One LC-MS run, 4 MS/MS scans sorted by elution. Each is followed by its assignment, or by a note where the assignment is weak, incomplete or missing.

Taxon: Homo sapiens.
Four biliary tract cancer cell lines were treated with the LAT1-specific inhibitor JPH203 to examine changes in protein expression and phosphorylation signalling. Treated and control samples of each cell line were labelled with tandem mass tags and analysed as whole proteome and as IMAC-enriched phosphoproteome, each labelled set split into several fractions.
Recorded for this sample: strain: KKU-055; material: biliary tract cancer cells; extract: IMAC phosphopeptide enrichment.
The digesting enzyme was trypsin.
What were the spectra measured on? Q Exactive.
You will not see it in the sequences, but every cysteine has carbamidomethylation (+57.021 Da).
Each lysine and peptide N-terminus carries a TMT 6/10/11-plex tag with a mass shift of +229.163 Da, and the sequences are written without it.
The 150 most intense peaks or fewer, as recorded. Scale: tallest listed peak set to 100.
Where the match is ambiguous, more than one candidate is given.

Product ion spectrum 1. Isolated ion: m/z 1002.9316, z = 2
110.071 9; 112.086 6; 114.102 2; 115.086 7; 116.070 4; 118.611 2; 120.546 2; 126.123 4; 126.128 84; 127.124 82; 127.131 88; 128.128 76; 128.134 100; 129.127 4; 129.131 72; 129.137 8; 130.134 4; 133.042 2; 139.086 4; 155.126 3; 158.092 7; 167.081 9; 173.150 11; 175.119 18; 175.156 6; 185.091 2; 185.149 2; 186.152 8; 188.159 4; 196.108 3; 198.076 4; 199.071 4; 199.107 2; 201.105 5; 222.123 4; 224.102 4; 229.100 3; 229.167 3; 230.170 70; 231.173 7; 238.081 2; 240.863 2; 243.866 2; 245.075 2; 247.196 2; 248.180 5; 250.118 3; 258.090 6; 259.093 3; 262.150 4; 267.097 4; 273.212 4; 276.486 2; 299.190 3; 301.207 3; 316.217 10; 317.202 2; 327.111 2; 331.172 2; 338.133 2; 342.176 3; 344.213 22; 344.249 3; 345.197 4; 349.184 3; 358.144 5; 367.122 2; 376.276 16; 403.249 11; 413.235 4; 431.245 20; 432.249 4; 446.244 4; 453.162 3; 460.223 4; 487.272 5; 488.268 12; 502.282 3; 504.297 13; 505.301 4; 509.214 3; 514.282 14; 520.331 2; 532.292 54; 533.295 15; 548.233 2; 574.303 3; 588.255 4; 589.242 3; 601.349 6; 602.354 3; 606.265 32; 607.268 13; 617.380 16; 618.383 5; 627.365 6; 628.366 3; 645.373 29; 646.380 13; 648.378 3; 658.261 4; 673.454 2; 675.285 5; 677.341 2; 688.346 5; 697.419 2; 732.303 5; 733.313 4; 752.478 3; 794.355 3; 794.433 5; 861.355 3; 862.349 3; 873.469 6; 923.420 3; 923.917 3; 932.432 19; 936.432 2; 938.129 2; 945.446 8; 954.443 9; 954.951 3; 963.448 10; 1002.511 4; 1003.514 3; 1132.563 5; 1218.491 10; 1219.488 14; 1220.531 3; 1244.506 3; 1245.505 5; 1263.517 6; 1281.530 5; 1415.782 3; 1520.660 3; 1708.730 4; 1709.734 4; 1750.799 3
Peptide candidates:
- NSTLPMEETS(+79.97)PCSSR (prob. 98%)
Backbone bonds with an ion: 10 of 14
Residues whose order the peaks leave open: P5-M6, E7-S10
Matched peaks:
- imm R-NH3, 112.086
- reporter, 126.123
- reporter, 126.128
- reporter, 127.124
- reporter, 127.131
- reporter, 128.128
- reporter, 128.134
- reporter, 129.127
- reporter, 129.131
- reporter, 129.137
- reporter, 130.134
- imm C(cam), 133.042
- y1-NH3, 158.092
- y1, 175.119
- intact tag, 230.170
- intact tag 13C, 231.173
- y2, 262.150
- a1, 316.217
- y3-H2O, 331.172
- b1, 344.213
- y3, 349.184
- int PME, 358.144
- a2, 403.249
- b2-H2O, 413.235
- b2, 431.245
- b2 13C, 432.249
- a3, 504.297
- a3 13C, 505.301
- y4, 509.214
- b3-H2O, 514.282
- b3, 532.292
- b3 13C, 533.295
- y5-H2O, 588.255
- y5-NH3, 589.242
- y5, 606.265
- y5 13C, 607.268
- a4, 617.380
- a4 13C, 618.383
- b4-H2O, 627.365
- b4-H2O 13C, 628.366
- b4, 645.373
- b4 13C, 646.380
- y6-H3PO4, 675.285
- b6, 873.469

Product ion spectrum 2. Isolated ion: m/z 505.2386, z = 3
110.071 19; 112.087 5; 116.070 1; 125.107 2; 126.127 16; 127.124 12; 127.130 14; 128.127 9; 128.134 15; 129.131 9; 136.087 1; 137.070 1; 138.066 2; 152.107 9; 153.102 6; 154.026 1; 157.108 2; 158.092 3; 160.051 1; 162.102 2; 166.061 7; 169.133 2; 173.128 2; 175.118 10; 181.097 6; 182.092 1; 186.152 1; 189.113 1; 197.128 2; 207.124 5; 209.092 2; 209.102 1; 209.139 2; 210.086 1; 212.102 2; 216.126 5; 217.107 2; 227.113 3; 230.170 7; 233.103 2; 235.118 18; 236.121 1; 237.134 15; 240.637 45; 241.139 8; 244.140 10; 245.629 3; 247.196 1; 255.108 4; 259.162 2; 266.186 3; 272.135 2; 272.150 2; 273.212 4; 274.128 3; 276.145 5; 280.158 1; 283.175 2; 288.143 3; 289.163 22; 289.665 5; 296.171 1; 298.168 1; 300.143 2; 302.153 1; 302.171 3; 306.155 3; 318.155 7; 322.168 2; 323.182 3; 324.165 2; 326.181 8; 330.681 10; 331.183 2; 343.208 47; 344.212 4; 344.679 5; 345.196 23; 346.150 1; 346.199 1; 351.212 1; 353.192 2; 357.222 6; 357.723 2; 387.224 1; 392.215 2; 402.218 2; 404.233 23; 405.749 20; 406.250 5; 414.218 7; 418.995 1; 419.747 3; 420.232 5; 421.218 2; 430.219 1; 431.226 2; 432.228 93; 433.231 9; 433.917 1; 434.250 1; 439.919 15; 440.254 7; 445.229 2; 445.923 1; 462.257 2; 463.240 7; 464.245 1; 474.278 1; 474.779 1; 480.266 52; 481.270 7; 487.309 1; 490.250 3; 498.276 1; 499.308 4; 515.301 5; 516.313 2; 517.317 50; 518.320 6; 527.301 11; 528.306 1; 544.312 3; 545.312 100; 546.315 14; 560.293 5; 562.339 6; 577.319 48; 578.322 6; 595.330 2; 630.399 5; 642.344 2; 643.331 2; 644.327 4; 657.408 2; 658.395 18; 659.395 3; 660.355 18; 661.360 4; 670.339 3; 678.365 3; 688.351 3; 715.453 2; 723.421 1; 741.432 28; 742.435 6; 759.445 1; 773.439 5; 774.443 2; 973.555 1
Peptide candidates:
- DSLIT(+79.97)PHVS(+79.97)R (prob. 99%)
Backbone bonds with an ion: 5 of 9
Residues whose order the peaks leave open: T5-S9
Matched peaks:
- imm H, 110.071
- imm R-NH3, 112.087
- reporter, 126.127
- reporter, 127.124
- reporter, 127.130
- reporter, 128.127
- reporter, 128.134
- reporter, 129.131
- y1-H2O, 157.108
- y1-NH3, 158.092
- y1, 175.118
- int PH-CO, 207.124
- int HV-CO, 209.139
- intact tag, 230.170
- int PH, 235.118
- int PH 13C, 236.121
- int HV, 237.134
- y4-H3PO4++, 240.637
- y4-H3PO4++ 13C, 241.139
- y2-H3PO4, 244.140
- y5-H3PO4++, 289.163
- y5-H3PO4++ 13C, 289.665
- y3-H3PO4, 343.208
- y3-H3PO4 13C, 344.212
- b1, 345.196
- b1 13C, 346.199
- a2, 404.233
- b2-H2O, 414.218
- b2, 432.228
- b2 13C, 433.231
- y4-H3PO4, 480.266
- y4-H3PO4 13C, 481.270
- a3, 517.317
- a3 13C, 518.320
- b3-H2O, 527.301
- b3-H2O 13C, 528.306
- b3, 545.312
- b3 13C, 546.315
- y5-H3PO4, 577.319
- y5-H3PO4 13C, 578.322
- a4, 630.399
- b4, 658.395
- b4 13C, 659.395
- b5-H3PO4, 741.432
- b5-H3PO4 13C, 742.435

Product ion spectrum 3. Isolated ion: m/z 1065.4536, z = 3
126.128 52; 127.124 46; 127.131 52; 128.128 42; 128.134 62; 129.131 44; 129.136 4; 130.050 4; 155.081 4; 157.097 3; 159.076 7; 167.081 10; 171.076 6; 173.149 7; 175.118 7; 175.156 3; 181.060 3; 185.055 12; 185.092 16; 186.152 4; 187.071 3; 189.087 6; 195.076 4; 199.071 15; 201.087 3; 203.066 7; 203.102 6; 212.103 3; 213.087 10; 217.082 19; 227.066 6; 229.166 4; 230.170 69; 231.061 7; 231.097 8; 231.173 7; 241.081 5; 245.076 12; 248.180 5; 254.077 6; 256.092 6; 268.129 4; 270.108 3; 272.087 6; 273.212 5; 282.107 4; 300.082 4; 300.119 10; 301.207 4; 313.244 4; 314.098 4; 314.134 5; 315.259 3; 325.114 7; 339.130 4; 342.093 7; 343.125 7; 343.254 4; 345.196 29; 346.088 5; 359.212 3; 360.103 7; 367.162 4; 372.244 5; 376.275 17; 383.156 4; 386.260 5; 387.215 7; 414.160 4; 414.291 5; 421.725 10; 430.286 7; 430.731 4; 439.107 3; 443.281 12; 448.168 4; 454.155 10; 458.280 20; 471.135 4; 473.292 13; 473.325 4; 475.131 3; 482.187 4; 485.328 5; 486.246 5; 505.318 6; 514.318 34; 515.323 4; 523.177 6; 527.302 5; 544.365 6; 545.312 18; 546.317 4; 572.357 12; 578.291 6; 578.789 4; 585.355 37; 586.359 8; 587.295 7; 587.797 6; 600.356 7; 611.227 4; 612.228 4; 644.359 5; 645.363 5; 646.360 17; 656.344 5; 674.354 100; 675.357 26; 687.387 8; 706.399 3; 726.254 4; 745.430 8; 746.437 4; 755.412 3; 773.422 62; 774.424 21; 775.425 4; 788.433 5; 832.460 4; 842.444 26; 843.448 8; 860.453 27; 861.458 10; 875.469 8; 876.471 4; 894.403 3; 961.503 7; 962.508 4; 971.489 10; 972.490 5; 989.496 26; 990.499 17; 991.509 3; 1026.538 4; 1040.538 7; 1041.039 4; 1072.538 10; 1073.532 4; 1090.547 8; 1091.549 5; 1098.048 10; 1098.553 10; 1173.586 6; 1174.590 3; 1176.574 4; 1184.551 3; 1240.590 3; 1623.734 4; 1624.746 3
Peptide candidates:
- DLSEVSETTESTDVKDSS(+79.97)EASDS(+79.97)AS (prob. 20%)
- DLSEVSETTESTDVKDS(+79.97)SEASDS(+79.97)AS (prob. 20%)
- DLSEVSETTESTDVKDSS(+79.97)EAS(+79.97)DSAS (prob. 20%)
- DLSEVSETTESTDVKDS(+79.97)SEAS(+79.97)DSAS (prob. 15%)
Matched peaks, taking the likeliest candidate:
- reporter, 126.128
- reporter, 127.124
- reporter, 127.131
- reporter, 128.128
- reporter, 128.134
- reporter, 129.131
- reporter, 129.136
- y2-H2O, 159.076
- intact tag, 230.170
- intact tag 13C, 231.173
- b1, 345.196
- a2, 430.286
- y5-H3PO4, 448.168
- b2, 458.280
- b3-H2O, 527.302
- b3, 545.312
- b3 13C, 546.317
- int DVK, 572.357
- a4, 646.360
- b4-H2O, 656.344
- b4, 674.354
- b4 13C, 675.357
- int DVKD, 687.387
- a5, 745.430
- a5 13C, 746.437
- b5-H2O, 755.412
- b5, 773.422
- b5 13C, 774.424
- b5 13C2, 775.425
- a6, 832.460
- b6-H2O, 842.444
- b6-H2O 13C, 843.448
- b6, 860.453
- b6 13C, 861.458
- a7, 961.503
- a7 13C, 962.508
- b7-H2O, 971.489
- b7-H2O 13C, 972.490
- b7, 989.496
- b7 13C, 990.499
- b7 13C2, 991.509
- b15++, 1040.538
- b15++ 13C, 1041.039
- b8-H2O, 1072.538
- b8-H2O 13C, 1073.532
- b8, 1090.547
- b8 13C, 1091.549
- b16++, 1098.048
- b16++ 13C, 1098.553
- b9-H2O, 1173.586
- b9-H2O 13C, 1174.590
- b19-H3PO4++, 1240.590
- b13, 1623.734
- b13 13C, 1624.746

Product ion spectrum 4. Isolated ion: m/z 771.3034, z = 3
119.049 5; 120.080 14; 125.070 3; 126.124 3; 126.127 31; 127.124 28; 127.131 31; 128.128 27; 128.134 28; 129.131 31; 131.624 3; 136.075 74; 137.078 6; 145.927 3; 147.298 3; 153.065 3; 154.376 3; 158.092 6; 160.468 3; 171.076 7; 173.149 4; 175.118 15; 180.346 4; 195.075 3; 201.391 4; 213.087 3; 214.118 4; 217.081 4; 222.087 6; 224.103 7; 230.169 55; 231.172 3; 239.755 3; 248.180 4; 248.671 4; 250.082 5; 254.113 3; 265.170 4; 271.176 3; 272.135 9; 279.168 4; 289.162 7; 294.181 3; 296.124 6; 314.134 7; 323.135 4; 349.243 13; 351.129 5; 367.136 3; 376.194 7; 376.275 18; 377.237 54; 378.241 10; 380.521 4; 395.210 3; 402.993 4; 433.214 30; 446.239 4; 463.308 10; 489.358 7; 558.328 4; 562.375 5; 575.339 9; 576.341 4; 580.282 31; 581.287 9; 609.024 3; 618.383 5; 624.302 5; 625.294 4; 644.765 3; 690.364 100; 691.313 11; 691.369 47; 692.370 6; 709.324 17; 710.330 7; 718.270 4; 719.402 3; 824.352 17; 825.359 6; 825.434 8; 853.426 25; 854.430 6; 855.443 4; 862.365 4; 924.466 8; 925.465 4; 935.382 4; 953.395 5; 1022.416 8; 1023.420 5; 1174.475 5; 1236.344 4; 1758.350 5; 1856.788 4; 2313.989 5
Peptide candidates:
- FPTDYAS(+79.97)TS(+79.97)EDEFGSNR (prob. 60%)
- FPTDYAST(+79.97)S(+79.97)EDEFGSNR (prob. 30%)
- FPTDYAS(+79.97)T(+79.97)SEDEFGSNR (prob. 10%)
Matched peaks, taking the likeliest candidate:
- imm F, 120.080
- reporter, 126.124
- reporter, 126.127
- reporter, 127.124
- reporter, 127.131
- reporter, 128.128
- reporter, 128.134
- reporter, 129.131
- imm Y, 136.075
- imm Y 13C, 137.078
- y1-NH3, 158.092
- y1, 175.118
- int TD, 217.081
- intact tag, 230.169
- intact tag 13C, 231.172
- y2-NH3, 272.135
- y2, 289.162
- int PTD-H2O, 296.124
- int PTD, 314.134
- a1, 349.243
- y3, 376.194
- b1, 377.237
- b1 13C, 378.241
- y4, 433.214
- b3, 575.339
- b3 13C, 576.341
- y5, 580.282
- y5 13C, 581.287
- b4, 690.364
- y6-H2O, 691.313
- b4 13C, 691.369
- b4 13C2, 692.370
- y6, 709.324
- y6 13C, 710.330
- y7, 824.352
- y7 13C, 825.359
- a5, 825.434
- b5, 853.426
- b5 13C, 854.430
- b6, 924.466
- b6 13C, 925.465
- y8-H2O, 935.382
- y8, 953.395
- y9-H3PO4, 1022.416
- y9-H3PO4 13C, 1023.420